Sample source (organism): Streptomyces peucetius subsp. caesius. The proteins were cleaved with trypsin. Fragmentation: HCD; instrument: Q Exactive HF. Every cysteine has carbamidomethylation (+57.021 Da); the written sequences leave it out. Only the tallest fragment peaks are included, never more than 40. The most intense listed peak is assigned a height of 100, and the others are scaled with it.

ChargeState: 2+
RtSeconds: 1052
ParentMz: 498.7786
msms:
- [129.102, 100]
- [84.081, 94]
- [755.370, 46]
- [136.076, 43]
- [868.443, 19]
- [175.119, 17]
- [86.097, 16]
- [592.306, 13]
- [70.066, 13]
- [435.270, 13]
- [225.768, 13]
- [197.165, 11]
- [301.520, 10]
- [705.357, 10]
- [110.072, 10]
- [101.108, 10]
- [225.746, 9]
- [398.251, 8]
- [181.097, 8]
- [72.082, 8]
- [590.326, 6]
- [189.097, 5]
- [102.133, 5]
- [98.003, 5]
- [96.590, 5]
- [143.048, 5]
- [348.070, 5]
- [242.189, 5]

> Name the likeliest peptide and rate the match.
KIYSTATGR
Reliability: 0.99

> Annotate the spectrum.
84.081,K-NH3 immonium
86.097,L/I immonium
101.108,a1
136.076,Y immonium
175.119,y1
242.189,b2
592.306,y6
755.370,y7